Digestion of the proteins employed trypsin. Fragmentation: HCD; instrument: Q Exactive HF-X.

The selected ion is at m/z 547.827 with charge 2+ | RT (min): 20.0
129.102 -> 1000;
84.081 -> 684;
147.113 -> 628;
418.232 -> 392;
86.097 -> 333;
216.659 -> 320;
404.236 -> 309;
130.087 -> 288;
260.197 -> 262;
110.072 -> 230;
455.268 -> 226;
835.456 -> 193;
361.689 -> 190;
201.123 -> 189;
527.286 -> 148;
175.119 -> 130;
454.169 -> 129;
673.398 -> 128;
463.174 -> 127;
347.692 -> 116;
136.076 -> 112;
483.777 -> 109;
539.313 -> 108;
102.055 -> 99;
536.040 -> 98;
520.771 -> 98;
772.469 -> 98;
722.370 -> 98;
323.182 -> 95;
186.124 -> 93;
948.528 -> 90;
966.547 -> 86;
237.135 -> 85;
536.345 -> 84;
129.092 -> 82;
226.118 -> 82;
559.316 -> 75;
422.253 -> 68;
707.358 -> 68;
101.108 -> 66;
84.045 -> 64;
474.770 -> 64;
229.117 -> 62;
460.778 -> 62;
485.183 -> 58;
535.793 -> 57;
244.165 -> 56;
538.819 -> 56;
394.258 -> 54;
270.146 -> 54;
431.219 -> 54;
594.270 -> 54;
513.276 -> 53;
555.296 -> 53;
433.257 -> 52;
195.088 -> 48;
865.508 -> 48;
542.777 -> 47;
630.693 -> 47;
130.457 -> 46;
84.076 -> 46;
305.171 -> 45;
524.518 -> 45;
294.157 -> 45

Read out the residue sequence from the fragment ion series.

The precursor ion (m/z 547.827, charge 2+) has a neutral mass of 1093.639 Da.

y series, reading in from the C-terminus, initial value water plus a proton (19.018):
y1 147.113: +128.095 = K
y2 260.197: +113.084 = L/I
y4 536.345: +276.148 = a gap that could be L/I + Y
y5 673.398: +137.053 = H
y6 772.469: +99.071 = V
y8 966.547: +194.078 = a gap that could be G + H
Taking the last y ion from MH+ leaves 128.10 = K

b-ion ladder, read starting at the N-terminus, from a single proton (1.007):
b2 186.124: +185.117 = a gap that could be G + K
b3 323.182: +137.058 = H
b4 422.253: +99.071 = V
b5 559.316: +137.063 = H
b6 722.370: +163.054 = Y
b7 835.456: +113.086 = L/I
b8 948.528: +113.072 = L/I
From the final b ion to the whole peptide (MH+ minus water): 128.11 = K

From b 186.124, y 966.547 and the neutral mass: 57.02 = G

For the matched peptide, KGHVHYLIK, the calculated mass is 1093.640 Da. The steps do not tell L from I, so the letters chosen there are not shown by the ladders.

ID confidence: 99%
Fragment ions: [(84.081, "K-NH3 immonium"), (86.097, "L/I immonium"), (101.108, "a1"), (110.072, "H immonium"), (129.102, "y1-H2O"), (130.087, "y1-NH3"), (136.076, "Y immonium"), (147.113, "y1"), (186.124, "b2"), (195.088, "internal GH"), (237.135, "internal HV"), (260.197, "y2"), (294.157, "internal GHV"), (305.171, "b3-H2O"), (323.182, "b3"), (361.689, "b6(2+)"), (394.258, "a4"), (404.236, "b4-H2O"), (418.232, "b7(2+)"), (422.253, "b4"), (455.268, "y7(2+)"), (474.770, "b8(2+)"), (483.777, "y8(2+)"), (536.345, "y4"), (538.819, "precursor-H2O(2+)"), (539.313, "precursor-NH3(2+)"), (559.316, "b5"), (673.398, "y5"), (722.370, "b6"), (772.469, "y6"), (835.456, "b7"), (948.528, "b8"), (966.547, "y8")]